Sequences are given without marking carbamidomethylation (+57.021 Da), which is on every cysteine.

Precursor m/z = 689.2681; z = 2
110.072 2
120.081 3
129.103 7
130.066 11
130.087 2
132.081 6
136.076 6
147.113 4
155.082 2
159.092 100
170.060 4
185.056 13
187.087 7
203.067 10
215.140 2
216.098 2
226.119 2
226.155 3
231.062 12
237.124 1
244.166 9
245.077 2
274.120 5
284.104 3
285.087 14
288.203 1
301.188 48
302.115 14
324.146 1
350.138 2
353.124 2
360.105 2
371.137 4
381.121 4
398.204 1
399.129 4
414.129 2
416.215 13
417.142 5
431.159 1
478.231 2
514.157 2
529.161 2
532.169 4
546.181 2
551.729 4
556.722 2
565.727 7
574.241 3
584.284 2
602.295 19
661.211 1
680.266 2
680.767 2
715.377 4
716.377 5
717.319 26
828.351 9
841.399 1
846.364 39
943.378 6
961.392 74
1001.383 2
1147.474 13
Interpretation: DDWDEDWDGPK
Assignment confidence: 99%
Alternative assignments: none close
Mods: none
Backbone bonds with an ion: 9 of 10
Protein match: Sorting nexin-9 (SNX9, Q9Y5X1)
Location: 163-173
Order not shown by the fragments: none
Fragment matches: W immonium at 159.092; y8 at 961.392; y3 at 301.188; y7 at 846.364; y6 at 717.319; y5 at 602.295; DW internal at 302.115; y4 at 416.215; y9 at 1147.474; b2 at 231.062; a2 at 203.067; y7-18 at 828.351; y2 at 244.166; y9-17^2 at 565.727; y1-18 at 129.103; y8-18 at 943.378; b3 at 417.142; DW-28 internal at 274.120; b4 at 532.169; b3-18 at 399.129; y1 at 147.113; y2-18 at 226.155; y9^2 at 574.241; DWDE internal at 546.181; GP internal at 155.082; DE internal at 245.077; p-18^2 iso1 at 680.767; b4-18 at 514.157; p-18^2 at 680.266; y1-17 at 130.087; DED internal at 360.105; y5-18 at 584.284; y4-18 at 398.204; WDE internal at 431.159; b5 at 661.211

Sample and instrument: Source organism: Homo sapiens. The method of fragmentation was HCD.